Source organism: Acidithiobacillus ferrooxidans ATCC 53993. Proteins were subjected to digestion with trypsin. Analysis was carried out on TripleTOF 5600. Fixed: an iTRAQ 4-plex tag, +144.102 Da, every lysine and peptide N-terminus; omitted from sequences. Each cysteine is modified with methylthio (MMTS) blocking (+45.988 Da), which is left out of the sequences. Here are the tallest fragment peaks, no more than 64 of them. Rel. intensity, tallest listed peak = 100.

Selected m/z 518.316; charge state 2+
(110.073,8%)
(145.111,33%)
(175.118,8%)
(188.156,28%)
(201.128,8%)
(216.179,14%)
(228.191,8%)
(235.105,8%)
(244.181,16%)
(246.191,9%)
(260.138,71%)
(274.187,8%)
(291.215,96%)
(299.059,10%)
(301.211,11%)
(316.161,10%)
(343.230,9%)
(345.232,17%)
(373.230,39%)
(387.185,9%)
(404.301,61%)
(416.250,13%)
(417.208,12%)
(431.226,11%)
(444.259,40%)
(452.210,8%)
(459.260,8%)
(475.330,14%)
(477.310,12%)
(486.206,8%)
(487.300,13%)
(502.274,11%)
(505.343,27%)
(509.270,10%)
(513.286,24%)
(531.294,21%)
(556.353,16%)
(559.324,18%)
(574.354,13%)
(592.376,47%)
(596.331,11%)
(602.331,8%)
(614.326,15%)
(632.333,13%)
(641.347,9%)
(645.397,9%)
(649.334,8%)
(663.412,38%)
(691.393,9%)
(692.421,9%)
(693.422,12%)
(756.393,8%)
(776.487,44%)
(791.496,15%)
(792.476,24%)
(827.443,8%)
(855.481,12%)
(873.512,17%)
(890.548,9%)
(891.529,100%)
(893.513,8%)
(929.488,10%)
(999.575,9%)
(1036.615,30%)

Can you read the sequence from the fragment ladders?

The precursor sits at m/z 518.316 with charge 2+, so the neutral mass is 1034.617 Da.

In the y series, reading runs from the C-terminus and begins at water plus a proton (19.018):
y1 291.215: +272.197 = K(+144.10)
y2 404.301: +113.086 = L/I
y3 505.343: +101.042 = T
y4 592.376: +87.033 = S
y5 663.412: +71.036 = A
y6 776.487: +113.075 = L/I
From the final y ion to the full peptide (MH+): 259.14 = D with the terminal +144.10

Starting from a proton (1.007), the b series reads from the N-terminus:
b1 260.138: +259.131 = D with the terminal +144.10
b3 444.259: +184.121 = a mass that would fit A + L/I
b4 531.294: +87.035 = S
b5 632.333: +101.039 = T
What remains between the final b ion and the whole peptide (MH+, less water)? 385.28 = a mass that would fit K(+144.10) + L/I

So the match is DLASTLK, and its mass works out to 1034.622 Da. Telling L from I takes more than these masses.

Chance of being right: 0.99
Peak annotations: 145.11 [cleaved tag], 260.14 [b1], 274.19 [y1-NH3], 291.22 [y1], 345.23 [a2], 404.30 [y2], 444.26 [b3], 505.34 [y3], 513.29 [b4-H2O], 531.29 [b4], 592.38 [y4], 614.33 [b5-H2O], 632.33 [b5], 645.40 [y5-H2O], 663.41 [y5], 776.49 [y6]